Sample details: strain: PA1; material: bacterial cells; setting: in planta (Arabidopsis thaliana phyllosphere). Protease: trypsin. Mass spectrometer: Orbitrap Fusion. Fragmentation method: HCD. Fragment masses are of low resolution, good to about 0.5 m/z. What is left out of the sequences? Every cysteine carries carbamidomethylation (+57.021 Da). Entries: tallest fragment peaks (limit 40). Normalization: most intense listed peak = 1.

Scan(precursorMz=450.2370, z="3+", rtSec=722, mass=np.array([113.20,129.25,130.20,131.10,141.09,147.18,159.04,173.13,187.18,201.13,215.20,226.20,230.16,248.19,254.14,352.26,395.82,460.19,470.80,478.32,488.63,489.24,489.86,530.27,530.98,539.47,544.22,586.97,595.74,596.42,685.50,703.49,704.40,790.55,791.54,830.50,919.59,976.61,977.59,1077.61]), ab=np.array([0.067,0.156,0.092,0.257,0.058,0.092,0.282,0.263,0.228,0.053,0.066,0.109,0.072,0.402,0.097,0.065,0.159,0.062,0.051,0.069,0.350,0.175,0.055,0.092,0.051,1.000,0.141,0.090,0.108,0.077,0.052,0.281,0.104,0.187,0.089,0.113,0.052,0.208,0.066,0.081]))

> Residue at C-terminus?
K = lysine.

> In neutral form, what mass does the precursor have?
Computed: 1347.689 Da. Method: (m/z − 1.00728) × 3.

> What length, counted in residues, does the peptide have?
Its length is 13 residues.

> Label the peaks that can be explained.
ion	m/z
y1-H2O	129.25
a2	131.10
b2-H2O	141.09
y1	147.18
b2	159.04
b4++	187.18
y2-H2O	230.16
y2	248.19
b3-H2O	254.14
y6++	352.26
y7++	395.82
y4	478.32
y9++	488.63
y10++	539.47
y11-H2O++	586.97
y11++	595.74
y6-H2O	685.50
y6	703.49
y6 iso1	704.40
y7	790.55
y7 iso1	791.54
y8	919.59
y9	976.61
y9 iso1	977.59
y10	1077.61

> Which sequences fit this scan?
ASLTGESPKTETK
Estimated confidence: 99%
Alternatives: n/a